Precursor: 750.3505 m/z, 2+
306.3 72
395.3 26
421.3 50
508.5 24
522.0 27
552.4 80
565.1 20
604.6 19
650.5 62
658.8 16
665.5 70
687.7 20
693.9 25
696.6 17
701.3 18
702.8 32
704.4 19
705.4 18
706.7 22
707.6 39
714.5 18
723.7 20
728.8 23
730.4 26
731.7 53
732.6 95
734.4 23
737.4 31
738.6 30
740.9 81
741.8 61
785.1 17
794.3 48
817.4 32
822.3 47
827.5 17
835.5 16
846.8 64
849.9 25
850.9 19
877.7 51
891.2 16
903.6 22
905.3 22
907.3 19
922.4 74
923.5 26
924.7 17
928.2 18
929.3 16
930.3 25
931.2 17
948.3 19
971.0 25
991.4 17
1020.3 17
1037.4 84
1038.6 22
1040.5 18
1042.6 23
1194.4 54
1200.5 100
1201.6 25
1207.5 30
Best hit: ISVYDQEIMDMR, 99%
Molecular formula: C63H102N16O22S2
Error: +4.6 ppm
Matched intensity: 40%
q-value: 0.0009
Source protein: Protocadherin Fat 4 (CGI_10011029, K1QB61)
Position in protein: 4335-4346
Protein's organism: Magallana gigas
Order not shown by the fragments: M11-R12
What each peak is:
306.3 72 y2
395.3 26 unknown
421.3 50 y3
508.5 24 unknown
522.0 27 unknown
552.4 80 y4
565.1 20 unknown
604.6 19 unknown
650.5 62 y10²⁺
658.8 16 unknown
665.5 70 y5
687.7 20 unknown
693.9 25 y11²⁺
696.6 17 unknown
701.3 18 unknown
702.8 32 unknown
704.4 19 unknown
705.4 18 unknown
706.7 22 unknown
707.6 39 unknown
714.5 18 unknown
723.7 20 unknown
728.8 23 unknown
730.4 26 unknown
731.7 53 unknown
732.6 95 unknown
734.4 23 unknown
737.4 31 unknown
738.6 30 unknown
740.9 81 unknown
741.8 61 unknown
785.1 17 unknown
794.3 48 y6
817.4 32 b7-H2O
822.3 47 unknown
827.5 17 unknown
835.5 16 b7
846.8 64 unknown
849.9 25 unknown
850.9 19 unknown
877.7 51 unknown
891.2 16 unknown
903.6 22 unknown
905.3 22 y7-NH3
907.3 19 unknown
922.4 74 y7
923.5 26 y7 iso1
924.7 17 unknown
928.2 18 unknown
929.3 16 unknown
930.3 25 unknown
931.2 17 unknown
948.3 19 b8
971.0 25 unknown
991.4 17 unknown
1020.3 17 unknown
1037.4 84 y8
1038.6 22 y8 iso1
1040.5 18 unknown
1042.6 23 unknown
1194.4 54 b10
1200.5 100 y9
1201.6 25 y9 iso1
1207.5 30 unknown

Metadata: Source organism: Magallana gigas. Conditions of this sample: material: gill mitochondria. The proteins underwent trypsin digestion. Fragmentation used: CID. Fragment tolerance: 0.5 m/z.